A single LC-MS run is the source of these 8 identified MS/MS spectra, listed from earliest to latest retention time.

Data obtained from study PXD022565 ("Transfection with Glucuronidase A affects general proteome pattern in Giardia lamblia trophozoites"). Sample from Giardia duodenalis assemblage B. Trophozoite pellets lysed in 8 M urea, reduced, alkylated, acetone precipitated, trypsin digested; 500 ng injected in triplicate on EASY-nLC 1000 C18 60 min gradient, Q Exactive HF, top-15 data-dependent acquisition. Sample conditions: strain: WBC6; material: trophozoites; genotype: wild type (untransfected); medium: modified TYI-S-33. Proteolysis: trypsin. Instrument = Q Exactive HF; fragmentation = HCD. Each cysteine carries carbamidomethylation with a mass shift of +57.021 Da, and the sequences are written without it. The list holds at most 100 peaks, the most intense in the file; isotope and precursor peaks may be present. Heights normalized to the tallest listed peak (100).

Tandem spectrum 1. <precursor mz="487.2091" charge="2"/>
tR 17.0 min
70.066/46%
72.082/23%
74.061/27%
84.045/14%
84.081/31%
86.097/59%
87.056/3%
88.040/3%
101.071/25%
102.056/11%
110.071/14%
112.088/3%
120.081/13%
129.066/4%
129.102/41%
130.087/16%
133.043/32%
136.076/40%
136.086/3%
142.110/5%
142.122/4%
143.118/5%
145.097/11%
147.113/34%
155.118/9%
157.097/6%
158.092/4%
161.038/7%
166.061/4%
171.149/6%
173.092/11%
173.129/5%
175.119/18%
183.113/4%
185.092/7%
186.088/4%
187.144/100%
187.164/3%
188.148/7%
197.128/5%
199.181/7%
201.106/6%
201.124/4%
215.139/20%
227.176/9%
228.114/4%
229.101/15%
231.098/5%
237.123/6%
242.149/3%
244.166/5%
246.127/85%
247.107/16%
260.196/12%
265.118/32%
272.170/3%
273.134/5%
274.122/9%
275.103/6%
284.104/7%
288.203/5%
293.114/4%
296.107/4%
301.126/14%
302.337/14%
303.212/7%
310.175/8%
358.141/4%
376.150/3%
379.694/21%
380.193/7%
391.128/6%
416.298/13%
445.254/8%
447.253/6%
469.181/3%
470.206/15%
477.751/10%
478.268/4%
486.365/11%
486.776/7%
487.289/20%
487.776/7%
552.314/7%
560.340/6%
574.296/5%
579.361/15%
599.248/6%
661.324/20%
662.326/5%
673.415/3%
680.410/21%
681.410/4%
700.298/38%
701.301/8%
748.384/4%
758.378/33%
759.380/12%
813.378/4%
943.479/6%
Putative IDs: {"CLTECYK": "99%"}
Mass error: -0.9 ppm
Peak annotations:
y_1	147.113
y_2	310.175
y_3	470.206
y_4	599.248
y_5	700.298
y_6	813.378
b_2	274.122
y_1-18	129.102
y_1-17	130.087
a_1	133.043
a_2	246.127
int TEC	391.128
Imm-T	74.061
Imm-E-18	84.045
Imm-K-17	84.081
Imm-L/I	86.097
Imm-E	102.056
Imm-Y	136.076
y_5 13C	701.301

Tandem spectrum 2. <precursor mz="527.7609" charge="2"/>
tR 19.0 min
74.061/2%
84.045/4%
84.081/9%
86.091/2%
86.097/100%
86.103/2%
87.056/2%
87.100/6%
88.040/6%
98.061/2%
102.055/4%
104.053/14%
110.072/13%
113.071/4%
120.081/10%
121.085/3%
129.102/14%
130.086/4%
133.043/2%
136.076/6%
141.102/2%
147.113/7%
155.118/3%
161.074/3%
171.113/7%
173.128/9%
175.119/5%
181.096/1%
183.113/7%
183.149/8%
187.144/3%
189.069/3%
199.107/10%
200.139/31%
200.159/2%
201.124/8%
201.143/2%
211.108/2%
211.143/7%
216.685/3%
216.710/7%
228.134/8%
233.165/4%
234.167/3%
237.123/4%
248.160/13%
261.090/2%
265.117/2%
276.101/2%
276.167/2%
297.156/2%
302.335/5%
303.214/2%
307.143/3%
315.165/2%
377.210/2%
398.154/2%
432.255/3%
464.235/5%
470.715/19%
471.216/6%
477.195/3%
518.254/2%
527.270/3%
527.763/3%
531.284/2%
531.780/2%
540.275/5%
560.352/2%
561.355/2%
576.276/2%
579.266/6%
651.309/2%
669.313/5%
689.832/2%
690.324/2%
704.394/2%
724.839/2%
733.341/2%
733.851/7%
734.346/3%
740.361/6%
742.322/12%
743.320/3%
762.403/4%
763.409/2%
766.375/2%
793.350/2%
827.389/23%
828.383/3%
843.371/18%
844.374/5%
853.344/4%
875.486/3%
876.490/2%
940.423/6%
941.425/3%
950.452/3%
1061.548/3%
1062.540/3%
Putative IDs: {"NLSAEYTTR": "98%"}
Mass error: -1.7 ppm
Peak annotations:
y_1	175.119
y_2	276.167
y_3	377.210
y_4	540.275
y_5	669.313
y_6	740.361
y_7	827.389
b_2	228.134
b_3	315.165
y_5-18	651.309
b_2-17	211.108
b_3-18	297.156
a_1	87.056
a_2	200.139
precursor^2+	527.763
Imm-T	74.061
Imm-E-18	84.045
Imm-L/I	86.097
Imm-E	102.055
Imm-Y	136.076
Imm-L/I 13C	87.100
a_2 13C	201.143
Probable second peptide in the scan: LPTYDSETK, 2+, precursor 527.26. Ions: y_1 147.113, b_2 211.143, y_2 248.160, y_4 464.235, y_6 742.322, y_7 843.371, y_8 940.423

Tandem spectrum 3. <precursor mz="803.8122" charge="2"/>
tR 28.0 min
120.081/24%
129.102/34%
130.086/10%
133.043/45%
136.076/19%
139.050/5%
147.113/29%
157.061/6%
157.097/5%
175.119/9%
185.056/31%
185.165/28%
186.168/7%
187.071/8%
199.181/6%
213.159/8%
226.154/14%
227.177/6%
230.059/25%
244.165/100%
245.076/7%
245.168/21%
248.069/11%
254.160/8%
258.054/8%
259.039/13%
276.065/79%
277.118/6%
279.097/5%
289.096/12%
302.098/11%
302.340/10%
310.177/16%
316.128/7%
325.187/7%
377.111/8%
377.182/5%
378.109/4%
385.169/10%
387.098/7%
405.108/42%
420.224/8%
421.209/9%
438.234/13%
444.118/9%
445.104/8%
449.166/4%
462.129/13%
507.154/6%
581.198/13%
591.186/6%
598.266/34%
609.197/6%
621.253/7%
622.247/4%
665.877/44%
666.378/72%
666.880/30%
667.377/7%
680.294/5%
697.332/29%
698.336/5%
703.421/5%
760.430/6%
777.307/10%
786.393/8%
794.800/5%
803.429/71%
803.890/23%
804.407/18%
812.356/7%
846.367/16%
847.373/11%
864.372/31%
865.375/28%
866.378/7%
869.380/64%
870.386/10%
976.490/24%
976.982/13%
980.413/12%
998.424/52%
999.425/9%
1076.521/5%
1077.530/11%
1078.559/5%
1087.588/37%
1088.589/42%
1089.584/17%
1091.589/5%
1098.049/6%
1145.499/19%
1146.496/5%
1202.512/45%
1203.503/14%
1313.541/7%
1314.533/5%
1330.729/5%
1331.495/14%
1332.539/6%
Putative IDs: {"CDEGFEGDVCQYK": "99%"}
Mass error: +1.4 ppm
Peak annotations:
y_1	147.113
y_2	310.177
y_3	438.234
y_4	598.266
y_5	697.332
y_6	812.356
y_7	869.380
y_8	998.424
y_9	1145.499
y_10	1202.512
b_2	276.065
b_3	405.108
b_4	462.129
b_5	609.197
y_1-18	129.102
y_1-17	130.086
y_3-18	420.224
y_3-17	421.209
y_8-18	980.413
y_11-18	1313.541
b_2-18	258.054
b_3-18	387.098
b_4-18	444.118
b_5-18	591.186
a_1	133.043
a_2	248.069
a_3	377.111
a_5	581.198
precursor-18^2+	794.800
int EG	187.071
int DE	245.076
int FE	277.118
int CQ	289.096
int DEG	302.098
int DEGF	449.166
Imm-F	120.081
Imm-Y	136.076
y_5 13C	698.336
y_7 13C	870.386
y_8 13C	999.425
y_9 13C	1146.496
y_11-18 13C	1314.533

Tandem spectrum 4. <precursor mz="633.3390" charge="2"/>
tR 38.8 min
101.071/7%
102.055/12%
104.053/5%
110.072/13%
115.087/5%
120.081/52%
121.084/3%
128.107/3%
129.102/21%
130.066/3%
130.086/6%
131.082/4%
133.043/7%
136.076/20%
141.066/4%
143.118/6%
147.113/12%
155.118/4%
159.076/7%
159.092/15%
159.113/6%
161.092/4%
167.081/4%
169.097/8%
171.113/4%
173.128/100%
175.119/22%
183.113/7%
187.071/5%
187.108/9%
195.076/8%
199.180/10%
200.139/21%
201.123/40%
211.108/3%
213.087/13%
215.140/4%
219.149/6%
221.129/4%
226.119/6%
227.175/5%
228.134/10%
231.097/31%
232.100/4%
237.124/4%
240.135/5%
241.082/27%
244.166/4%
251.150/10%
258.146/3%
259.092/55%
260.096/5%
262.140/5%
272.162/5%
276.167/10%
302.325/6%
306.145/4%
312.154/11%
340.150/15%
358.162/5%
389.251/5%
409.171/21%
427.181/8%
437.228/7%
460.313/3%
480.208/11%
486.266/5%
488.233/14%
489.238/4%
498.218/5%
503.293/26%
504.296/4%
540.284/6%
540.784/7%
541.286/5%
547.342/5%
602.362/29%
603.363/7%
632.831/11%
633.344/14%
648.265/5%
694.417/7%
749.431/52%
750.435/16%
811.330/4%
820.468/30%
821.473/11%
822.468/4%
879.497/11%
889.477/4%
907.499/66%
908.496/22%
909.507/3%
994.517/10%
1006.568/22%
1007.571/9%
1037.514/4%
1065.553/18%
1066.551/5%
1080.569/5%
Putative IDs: {"SIADGGAFSTLVK": "99%"}
Mass error: -2.3 ppm
Peak annotations:
y_1	147.113
y_4	460.313
y_5	547.342
y_6	694.417
y_9	879.497
y_10	994.517
y_11	1065.553
b_2	201.123
b_3	272.162
y_1-18	129.102
y_1-17	130.086
b_2-18	183.113
a_2	173.128
a_3	244.166
precursor^2+	633.344
int AFS	306.145
Imm-F	120.081
Imm-F 13C	121.084
y_11 13C	1066.551
Probable second peptide in the scan: EEVSAFVNLTR, 2+, precursor 632.83. Ions: y_1 175.119, b_2 259.092, y_2 276.167, b_3 358.162, y_3 389.251, y_4 503.293, y_5 602.362, y_6 749.431, y_7 820.468, y_8 907.499, y_9 1006.568

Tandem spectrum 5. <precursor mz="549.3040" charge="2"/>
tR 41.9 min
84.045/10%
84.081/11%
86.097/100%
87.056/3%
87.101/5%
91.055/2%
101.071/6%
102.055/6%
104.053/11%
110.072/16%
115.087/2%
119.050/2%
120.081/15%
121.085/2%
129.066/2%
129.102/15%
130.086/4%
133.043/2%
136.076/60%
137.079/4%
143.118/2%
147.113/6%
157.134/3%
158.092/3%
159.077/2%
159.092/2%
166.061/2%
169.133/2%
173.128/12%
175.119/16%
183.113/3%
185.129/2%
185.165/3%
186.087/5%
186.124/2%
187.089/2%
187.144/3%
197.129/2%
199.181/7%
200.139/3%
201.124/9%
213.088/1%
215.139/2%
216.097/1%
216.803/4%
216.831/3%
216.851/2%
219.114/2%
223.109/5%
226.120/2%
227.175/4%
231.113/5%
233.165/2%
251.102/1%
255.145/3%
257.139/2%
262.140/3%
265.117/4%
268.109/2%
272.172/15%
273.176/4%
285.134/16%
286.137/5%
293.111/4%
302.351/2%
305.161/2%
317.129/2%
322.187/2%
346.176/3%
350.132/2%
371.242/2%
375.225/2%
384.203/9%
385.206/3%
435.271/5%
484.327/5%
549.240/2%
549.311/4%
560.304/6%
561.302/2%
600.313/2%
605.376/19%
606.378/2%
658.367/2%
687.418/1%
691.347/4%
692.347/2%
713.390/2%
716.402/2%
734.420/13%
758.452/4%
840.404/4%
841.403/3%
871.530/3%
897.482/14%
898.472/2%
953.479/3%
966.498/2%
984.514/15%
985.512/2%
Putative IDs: {"ISYEGIIFR": "99%"}
Mass error: +1.6 ppm
Peak annotations:
y_1	175.119
y_2	322.187
y_3	435.271
y_5	605.376
y_6	734.420
y_7	897.482
y_8	984.514
b_2	201.124
y_1-17	158.092
y_2-17	305.161
y_6-18	716.402
y_8-18	966.498
b_2-18	183.113
b_3-18	346.176
a_2	173.128
int II-28	199.181
int SY-28	223.109
int II	227.175
int SY	251.102
int YE-28	265.117
int YE	293.111
int YEG	350.132
Imm-E-18	84.045
Imm-L/I	86.097
Imm-E	102.055
Imm-F	120.081
Imm-Y	136.076
Imm-L/I 13C	87.101
Imm-F 13C	121.085
Imm-Y 13C	137.079
y_5 13C	606.378
y_8 13C	985.512

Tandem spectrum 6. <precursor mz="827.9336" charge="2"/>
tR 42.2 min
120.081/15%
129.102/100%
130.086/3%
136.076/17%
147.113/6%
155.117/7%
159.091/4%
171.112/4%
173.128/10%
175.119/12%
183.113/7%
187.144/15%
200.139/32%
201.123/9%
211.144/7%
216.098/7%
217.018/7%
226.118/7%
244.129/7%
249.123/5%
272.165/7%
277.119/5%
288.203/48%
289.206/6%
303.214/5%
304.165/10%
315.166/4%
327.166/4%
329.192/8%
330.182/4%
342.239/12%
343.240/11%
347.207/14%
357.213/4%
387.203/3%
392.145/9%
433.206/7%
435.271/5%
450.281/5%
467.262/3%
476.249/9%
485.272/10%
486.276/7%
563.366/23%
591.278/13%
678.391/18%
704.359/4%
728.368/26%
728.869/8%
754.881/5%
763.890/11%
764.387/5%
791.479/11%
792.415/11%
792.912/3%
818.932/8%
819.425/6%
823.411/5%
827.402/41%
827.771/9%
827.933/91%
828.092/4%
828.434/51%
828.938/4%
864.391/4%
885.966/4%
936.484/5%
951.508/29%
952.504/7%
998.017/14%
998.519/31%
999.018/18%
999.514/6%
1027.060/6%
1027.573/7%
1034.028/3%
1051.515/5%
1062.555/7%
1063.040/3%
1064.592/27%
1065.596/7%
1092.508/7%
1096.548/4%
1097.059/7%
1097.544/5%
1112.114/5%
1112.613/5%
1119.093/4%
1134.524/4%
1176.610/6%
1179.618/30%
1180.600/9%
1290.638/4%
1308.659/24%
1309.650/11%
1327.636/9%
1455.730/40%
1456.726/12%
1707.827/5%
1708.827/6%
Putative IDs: {"AKFEDLCIDLFRK": "99%"}
Mass error: -1.3 ppm
Protein match: Cytosolic HSP70 (QR46_4664, A0A132NNL3)
Peak annotations:
y_1	147.113
y_2	303.214
y_3	450.281
y_4	563.366
y_5	678.391
y_6	791.479
y_7	951.508
y_8	1064.592
y_9	1179.618
y_10	1308.659
y_11	1455.730
y_11^2+	728.368
y_12^2+	792.415
b_2	200.139
b_3	347.207
b_4	476.249
b_5	591.278
b_6	704.359
b_7	864.391
b_9	1092.508
b_12^2+	754.881
y_1-18	129.102
y_1-17	130.086
b_2-17	183.113
b_3-17	330.182
precursor-18^2+	818.932
precursor^2+	827.933
int FE-28	249.123
int FE	277.119
int LCI	387.203
int FED	392.145
Imm-F	120.081
y_11^2+ 13C	728.869
y_12^2+ 13C	792.912
precursor^2+ 13C	828.434
precursor^2+ 13C2	828.938
y_7 13C	952.504
y_8 13C	1065.596
y_11 13C	1456.726

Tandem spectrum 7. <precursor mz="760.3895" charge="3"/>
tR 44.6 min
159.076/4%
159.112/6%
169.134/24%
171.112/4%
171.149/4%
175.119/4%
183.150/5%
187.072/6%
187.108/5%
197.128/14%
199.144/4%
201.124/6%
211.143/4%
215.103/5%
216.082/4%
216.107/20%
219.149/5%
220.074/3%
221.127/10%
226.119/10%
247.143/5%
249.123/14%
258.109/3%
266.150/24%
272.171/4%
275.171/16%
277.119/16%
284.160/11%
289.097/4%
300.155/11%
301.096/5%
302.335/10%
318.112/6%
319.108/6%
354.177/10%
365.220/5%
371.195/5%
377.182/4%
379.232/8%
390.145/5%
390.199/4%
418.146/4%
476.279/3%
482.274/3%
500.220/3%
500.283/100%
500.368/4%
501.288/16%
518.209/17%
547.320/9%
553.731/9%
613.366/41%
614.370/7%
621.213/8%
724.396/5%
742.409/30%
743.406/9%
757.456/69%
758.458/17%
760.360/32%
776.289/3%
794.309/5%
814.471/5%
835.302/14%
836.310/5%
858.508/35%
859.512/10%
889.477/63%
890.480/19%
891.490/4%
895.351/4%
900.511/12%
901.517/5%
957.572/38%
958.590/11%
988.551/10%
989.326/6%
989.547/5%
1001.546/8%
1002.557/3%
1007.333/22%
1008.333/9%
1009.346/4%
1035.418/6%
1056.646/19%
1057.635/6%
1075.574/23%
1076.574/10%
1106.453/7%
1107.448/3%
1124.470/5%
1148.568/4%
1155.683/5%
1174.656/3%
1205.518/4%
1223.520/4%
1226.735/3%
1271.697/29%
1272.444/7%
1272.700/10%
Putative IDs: {"TFQECGATGTAVVVTPIASITR": "90%"}
Mass error: -7.0 ppm
Peak annotations:
y_1	175.119
y_4	476.279
y_5	547.320
y_7	757.456
y_7^2+	379.232
y_8	858.508
y_9	957.572
y_10	1056.646
y_12	1226.735
b_2	249.123
b_3	377.182
b_7	794.309
b_8	895.351
b_11	1124.470
b_12	1223.520
b_7-18	776.289
b_10-18	1035.418
b_11-18	1106.453
b_12-18	1205.518
a_2	221.127
int CGA	289.097
int CGAT	390.145
y_7 13C	758.458
y_8 13C	859.512
b_11-18 13C	1107.448

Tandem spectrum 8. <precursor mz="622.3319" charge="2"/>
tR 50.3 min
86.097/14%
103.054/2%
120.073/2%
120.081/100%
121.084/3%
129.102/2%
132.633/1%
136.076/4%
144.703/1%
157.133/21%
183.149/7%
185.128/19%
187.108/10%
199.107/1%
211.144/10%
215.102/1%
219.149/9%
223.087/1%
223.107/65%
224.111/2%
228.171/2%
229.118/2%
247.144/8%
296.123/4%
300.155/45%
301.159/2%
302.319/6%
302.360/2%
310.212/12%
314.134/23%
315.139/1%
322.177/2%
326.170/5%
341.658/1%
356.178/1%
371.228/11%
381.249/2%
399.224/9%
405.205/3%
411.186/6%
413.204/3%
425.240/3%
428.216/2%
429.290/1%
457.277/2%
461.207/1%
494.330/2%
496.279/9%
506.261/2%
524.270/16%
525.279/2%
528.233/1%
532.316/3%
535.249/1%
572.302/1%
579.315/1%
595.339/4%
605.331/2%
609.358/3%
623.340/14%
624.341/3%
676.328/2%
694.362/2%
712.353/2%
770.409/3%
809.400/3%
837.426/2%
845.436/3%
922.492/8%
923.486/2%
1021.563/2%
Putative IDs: {"AIDVPTDPIVFG": "99%"}
Mass error: -0.3 ppm
Protein match: pyruvate dehydrogenase (NADP(+)) (QR46_1528, A0A132NWP1)
Peak annotations:
y_2	223.107
y_3	322.177
y_5	532.316
y_8	845.436
b_2	185.128
b_3	300.155
b_4	399.224
b_5	496.279
b_7	712.353
b_8	809.400
b_9	922.492
b_10	1021.563
b_6-18	579.315
a_2	157.133
a_4	371.228
int PI-28	183.149
int DV-28	187.108
int PT	199.107
int PI	211.144
int DV	215.102
int VF-28	219.149
int ID	229.118
int VF	247.144
int PTD-18	296.123
int PIV	310.212
int PTD	314.134
int DPI	326.170
int PTDP	411.186
int DVPT	413.204
int IDVP	425.240
int PTDPI	524.270
int PTDPIV	623.340
Imm-L/I	86.097
Imm-F	120.081
Imm-F 13C	121.084
y_2 13C	224.111
b_3 13C	301.159
int PTD 13C	315.139
int PTDPIV 13C	624.341